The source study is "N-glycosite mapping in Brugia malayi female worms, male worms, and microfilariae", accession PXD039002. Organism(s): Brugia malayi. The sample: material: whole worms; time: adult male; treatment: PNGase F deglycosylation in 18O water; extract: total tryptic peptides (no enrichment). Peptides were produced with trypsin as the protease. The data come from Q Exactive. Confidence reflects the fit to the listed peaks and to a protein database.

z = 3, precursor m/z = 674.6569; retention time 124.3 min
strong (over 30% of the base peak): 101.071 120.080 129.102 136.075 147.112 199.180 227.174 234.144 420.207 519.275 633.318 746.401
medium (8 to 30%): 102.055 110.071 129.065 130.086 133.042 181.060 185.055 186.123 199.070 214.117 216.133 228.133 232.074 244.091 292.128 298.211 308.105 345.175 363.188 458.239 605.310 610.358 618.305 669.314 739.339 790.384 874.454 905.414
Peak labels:
mz,ion
199.180,a2+
633.318,y6+
234.144,y2+
420.207,y4+
227.174,b2+
746.401,y7+
129.102,y1-H2O+
120.080,F immonium
147.112,y1+
519.275,y5+
101.071,Q immonium
102.055,E immonium
874.454,y8+
186.123,internal NV-CO
458.239,b4+
232.074,internal AC(cam)
298.211,b3+
605.310,b5+
228.133,internal IN
345.175,y3-H2O+
214.117,internal NV
130.086,y1-NH3+
216.133,y2-H2O+
905.414,b8+
133.042,C(cam) immonium
790.384,b7+
244.091,internal QD
363.188,y3+
308.105,internal C(cam)F
First choice: LIAC(cam)FGQDNEQINVGESK (prob. 99%)
PTMs: carbamidomethylation on C4; Molecular formula: C85H136N24O31S; Residues the ladder does not order: G6-Q7, N9-E10